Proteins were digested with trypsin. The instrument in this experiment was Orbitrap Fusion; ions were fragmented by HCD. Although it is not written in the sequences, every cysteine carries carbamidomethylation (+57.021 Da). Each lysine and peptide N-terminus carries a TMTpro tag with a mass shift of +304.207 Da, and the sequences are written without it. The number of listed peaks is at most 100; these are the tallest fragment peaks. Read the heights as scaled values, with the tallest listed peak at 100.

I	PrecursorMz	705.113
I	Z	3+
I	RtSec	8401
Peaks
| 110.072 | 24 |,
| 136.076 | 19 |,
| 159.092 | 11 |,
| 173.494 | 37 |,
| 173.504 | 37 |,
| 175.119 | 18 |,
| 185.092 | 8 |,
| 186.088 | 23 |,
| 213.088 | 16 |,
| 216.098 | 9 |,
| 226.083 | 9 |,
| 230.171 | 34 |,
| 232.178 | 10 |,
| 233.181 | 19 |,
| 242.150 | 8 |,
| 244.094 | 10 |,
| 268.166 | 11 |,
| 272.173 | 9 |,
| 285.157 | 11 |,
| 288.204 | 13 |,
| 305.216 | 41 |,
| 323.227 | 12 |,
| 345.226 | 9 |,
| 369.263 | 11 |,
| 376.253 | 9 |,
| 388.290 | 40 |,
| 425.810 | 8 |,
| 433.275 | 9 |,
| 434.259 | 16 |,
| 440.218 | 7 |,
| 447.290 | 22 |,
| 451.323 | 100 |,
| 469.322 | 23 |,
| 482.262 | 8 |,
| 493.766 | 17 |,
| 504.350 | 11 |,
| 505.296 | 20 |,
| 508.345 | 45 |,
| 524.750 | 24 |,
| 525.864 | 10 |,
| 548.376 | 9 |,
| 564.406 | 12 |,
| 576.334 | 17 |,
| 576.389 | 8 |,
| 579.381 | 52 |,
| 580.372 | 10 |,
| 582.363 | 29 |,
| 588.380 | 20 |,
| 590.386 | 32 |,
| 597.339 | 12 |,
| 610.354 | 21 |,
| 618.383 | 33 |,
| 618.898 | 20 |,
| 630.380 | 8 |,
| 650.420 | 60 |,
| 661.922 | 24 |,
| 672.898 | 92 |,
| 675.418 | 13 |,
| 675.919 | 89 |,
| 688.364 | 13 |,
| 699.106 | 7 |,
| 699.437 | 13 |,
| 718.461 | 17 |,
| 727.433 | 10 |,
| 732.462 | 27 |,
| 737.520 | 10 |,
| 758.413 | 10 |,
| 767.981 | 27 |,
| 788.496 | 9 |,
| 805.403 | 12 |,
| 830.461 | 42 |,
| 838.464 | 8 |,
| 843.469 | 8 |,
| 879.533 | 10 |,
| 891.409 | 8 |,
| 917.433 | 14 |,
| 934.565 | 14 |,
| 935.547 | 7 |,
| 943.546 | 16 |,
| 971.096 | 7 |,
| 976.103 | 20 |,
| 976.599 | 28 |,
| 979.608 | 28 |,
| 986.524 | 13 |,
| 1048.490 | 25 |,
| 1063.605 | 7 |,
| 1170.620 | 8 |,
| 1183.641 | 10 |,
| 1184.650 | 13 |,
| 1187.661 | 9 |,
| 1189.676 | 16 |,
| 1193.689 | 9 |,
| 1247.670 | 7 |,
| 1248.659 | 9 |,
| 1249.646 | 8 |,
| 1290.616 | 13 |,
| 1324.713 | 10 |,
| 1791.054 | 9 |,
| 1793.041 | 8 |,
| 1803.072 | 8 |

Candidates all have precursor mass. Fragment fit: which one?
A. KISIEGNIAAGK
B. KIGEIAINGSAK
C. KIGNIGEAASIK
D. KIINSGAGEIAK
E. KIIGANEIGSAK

Selected: A, KISIEGNIAAGK. How many b and y ions match? 16 for A, 4 for B, 5 for C, 5 for D and 4 for E.

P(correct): 99%
Assignments: 285.16 [int(GNI)], 305.22 [cleaved tag], 369.26 [b1^2+], 425.81 [b2^2+], 451.32 [y1], 469.32 [b3^2+], 508.35 [y2], 525.86 [b4^2+], 579.38 [y3], 590.39 [b5^2+], 618.90 [b6^2+], 650.42 [y4], 675.92 [b7^2+], 699.11 [parent-H2O^3+], 699.44 [parent-NH3^3+], 732.46 [b8^2+], 737.52 [b1], 767.98 [b9^2+], 934.57 [y7], 1063.61 [y8]